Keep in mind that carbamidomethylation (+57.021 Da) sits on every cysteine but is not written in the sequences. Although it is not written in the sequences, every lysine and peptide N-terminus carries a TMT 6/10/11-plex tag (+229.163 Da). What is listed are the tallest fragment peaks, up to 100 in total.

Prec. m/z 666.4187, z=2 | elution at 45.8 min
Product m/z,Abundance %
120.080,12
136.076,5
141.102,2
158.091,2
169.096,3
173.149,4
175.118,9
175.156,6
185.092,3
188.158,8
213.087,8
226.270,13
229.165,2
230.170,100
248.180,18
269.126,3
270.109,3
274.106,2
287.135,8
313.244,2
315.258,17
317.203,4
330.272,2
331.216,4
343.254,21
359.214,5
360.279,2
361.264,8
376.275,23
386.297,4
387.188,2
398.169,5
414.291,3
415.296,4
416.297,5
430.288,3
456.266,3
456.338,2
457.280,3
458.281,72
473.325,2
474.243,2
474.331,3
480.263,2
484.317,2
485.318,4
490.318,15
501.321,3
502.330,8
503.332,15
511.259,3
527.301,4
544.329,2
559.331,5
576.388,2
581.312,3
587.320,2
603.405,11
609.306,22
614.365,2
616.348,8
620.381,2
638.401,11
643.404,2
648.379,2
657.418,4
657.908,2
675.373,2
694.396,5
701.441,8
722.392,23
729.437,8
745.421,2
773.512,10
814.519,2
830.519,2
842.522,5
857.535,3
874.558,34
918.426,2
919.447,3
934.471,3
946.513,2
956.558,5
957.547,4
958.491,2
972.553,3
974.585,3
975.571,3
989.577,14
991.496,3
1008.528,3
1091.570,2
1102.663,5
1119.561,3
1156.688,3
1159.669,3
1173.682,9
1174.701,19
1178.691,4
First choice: LN(deam)TGILNK (almost certain, 99%)
Molecular formula: C54[13C]8H108N12[15N]2O17; Theoretical neutral mass: 1330.8226 Da; Precursor mass error: +0.2 ppm; Explained intensity: 50%; Bond coverage: 7 of 7; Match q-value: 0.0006; Protein's organism: Homo sapiens
Peak annotations: 230.17 = intact tag, 458.28 = b(2), 874.56 = y(6), 376.28 = y(1), 343.25 = b(1), 315.26 = a(1), 490.32 = y(2), 989.58 = y(7), 603.41 = y(3), 773.51 = y(5), 729.44 = b(5), 616.35 = b(4), 701.44 = a(5), 842.52 = b(6), 559.33 = b(3), 956.56 = b(7), 657.42 = precursor-H2O^2, 430.29 = a(2), 972.55 = y(7)-NH3, 857.54 = y(6)-NH3, 274.11 = internal N(deam)TG, 657.91 = precursor-NH3^2, 387.19 = internal N(deam)TGI, 814.52 = a(6)

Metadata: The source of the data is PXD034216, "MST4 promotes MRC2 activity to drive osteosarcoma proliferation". The biological source of the sample is Homo sapiens. Recorded for this sample: strain: SaOS-2; material: osteosarcoma cells; tmt mix: MST4 overexpression and empty vector control, three replicates each. The digestion used trypsin. Fragment spectra were generated by HCD and measured on Orbitrap Fusion.